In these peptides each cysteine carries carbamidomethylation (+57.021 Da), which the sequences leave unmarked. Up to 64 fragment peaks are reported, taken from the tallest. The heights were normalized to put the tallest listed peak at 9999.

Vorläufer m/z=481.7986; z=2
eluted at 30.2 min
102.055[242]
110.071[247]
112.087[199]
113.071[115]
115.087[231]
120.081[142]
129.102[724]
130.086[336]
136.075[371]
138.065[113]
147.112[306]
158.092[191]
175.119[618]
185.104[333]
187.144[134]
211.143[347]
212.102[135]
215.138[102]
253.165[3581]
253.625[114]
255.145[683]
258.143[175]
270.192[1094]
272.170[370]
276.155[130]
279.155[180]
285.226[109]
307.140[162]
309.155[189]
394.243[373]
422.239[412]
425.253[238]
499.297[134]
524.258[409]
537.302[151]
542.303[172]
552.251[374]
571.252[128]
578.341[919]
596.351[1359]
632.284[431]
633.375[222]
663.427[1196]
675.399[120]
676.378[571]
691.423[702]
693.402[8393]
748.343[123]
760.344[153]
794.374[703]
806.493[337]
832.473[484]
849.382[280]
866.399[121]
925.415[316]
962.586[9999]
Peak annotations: y1 +R = 175.119, y2 +P = 272.170, y4 +NI = 499.297, y5 +P = 596.351, y6 +P = 693.402, y7++ +R = 425.253, b2 +LR = 270.192, b5 +PPN = 578.341, b6 +I = 691.423, y1-NH3 = 158.092, y2-NH3 = 255.145, y6-NH3 = 676.378, y7-NH3 = 832.473, b2-NH3 = 253.165, a6 = 663.427, precursor = 962.586, int(IP) = 211.143, int(PN) = 212.102, int(PPN) = 309.155, int(PPNI) = 422.239, imm R-NH3 = 112.087
Sequence: LRPPNIPR [99%]
Formula: C43H75N15O10; Calculated monoisotopic mass: 961.5821 Da; Precursor mass error: +0.5 ppm; Share of listed intensity explained: 79%; Bonds covered: 7 of 7; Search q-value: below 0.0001; Protein's organism: Mus musculus

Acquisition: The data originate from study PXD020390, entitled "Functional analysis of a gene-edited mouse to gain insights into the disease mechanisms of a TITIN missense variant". The origin of the sample is Mus musculus. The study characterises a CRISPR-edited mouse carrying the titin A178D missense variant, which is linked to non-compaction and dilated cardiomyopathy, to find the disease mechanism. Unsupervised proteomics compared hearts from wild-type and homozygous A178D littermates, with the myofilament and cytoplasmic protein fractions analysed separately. Experimental condition: material: heart. The sample was digested using trypsin. Acquisition was done on Q Exactive.